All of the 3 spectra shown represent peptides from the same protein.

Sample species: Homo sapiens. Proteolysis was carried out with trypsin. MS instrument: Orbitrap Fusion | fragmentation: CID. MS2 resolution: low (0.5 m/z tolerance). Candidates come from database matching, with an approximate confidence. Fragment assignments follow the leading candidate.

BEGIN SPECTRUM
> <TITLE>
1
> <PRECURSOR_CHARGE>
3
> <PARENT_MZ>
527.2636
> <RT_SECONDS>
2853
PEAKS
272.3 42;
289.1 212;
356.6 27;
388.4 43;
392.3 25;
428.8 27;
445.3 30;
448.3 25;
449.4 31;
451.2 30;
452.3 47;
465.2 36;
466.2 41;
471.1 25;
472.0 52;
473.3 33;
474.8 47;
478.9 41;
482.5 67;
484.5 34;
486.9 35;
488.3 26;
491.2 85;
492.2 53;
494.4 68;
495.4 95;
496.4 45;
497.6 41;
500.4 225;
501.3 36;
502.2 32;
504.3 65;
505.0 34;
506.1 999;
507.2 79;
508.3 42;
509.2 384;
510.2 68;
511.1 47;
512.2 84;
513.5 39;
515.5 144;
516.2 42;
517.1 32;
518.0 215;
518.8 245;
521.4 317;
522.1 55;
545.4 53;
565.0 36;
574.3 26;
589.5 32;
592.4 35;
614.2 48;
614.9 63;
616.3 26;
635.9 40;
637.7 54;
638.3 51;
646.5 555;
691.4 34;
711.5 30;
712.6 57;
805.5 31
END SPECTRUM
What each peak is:
y2	289.1
y5	638.3
b1	392.3
b3	592.4
b4	691.4
b5	805.5
b9++	646.5
y4 or b2	491.2
prec-H2O+++	521.4
Sequence: [TMTpro]-SVTVNHM[Oxidation]SDNR
Certainty: 0.99

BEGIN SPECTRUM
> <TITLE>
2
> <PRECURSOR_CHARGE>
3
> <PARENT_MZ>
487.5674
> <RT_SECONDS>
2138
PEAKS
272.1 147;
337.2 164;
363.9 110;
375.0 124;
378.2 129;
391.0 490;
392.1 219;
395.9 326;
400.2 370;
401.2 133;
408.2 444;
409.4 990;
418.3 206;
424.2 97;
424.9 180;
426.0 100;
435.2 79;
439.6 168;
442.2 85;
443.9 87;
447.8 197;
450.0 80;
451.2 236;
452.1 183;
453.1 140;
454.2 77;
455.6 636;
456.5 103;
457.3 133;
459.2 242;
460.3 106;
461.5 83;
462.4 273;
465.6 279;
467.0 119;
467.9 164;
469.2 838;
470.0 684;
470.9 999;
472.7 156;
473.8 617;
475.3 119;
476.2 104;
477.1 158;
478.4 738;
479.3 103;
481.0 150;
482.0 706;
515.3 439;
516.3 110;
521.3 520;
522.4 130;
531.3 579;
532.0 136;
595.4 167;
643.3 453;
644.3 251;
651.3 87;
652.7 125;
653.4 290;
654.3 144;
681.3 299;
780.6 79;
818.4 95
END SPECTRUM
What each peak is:
y2	272.1
y3	400.2
y4	515.3
y5	643.3
y6++	391.0
y7++	470.9
b2	521.3
b3	681.3
b4	818.4
b5++	473.8
b6++	531.3
b7++	595.4
y3 isotope	401.2
y4 isotope	516.3
b2 isotope	522.4
y5 isotope	644.3
Sequence: [TMTpro]-SEC[Carbamidomethyl]HQDQPR
Certainty: 0.99

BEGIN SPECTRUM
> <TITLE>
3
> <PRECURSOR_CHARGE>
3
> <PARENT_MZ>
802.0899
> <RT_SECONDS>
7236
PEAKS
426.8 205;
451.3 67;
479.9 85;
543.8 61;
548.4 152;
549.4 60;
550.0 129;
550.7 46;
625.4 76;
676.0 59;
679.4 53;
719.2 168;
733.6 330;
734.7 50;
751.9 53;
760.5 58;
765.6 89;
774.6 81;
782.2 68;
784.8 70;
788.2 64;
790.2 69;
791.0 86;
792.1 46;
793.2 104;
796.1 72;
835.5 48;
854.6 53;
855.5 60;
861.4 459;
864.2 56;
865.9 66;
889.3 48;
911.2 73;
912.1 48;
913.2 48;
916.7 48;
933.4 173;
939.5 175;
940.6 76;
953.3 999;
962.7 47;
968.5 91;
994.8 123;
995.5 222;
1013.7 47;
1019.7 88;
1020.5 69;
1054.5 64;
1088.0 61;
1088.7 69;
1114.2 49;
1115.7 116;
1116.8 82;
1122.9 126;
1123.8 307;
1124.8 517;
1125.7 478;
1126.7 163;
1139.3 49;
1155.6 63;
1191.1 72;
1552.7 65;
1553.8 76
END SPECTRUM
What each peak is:
y6	765.6
y9	1054.5
y10	1155.6
b4++	543.8
b5++	625.4
b6++	676.0
b10++	864.2
b14++	1115.7
y4-NH3	548.4
y7++ or b2++	426.8
y12++ or b7++	733.6
y8 or b3	939.5
y4-NH3 isotope	549.4
Sequence: [TMTpro]-K[TMTpro]DSFYTDSSSILNYR
Certainty: 0.99

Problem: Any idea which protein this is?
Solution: Bridge-like lipid transfer protein family member 3B (BLTP3B, A0JNW5).

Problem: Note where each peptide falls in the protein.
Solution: SECHQDQPR (590-598), SVTVNHMSDNR (922-932), KDSFYTDSSSILNYR (1000-1014).

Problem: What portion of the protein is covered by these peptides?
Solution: 2% coverage, from 35 of 1464 residues.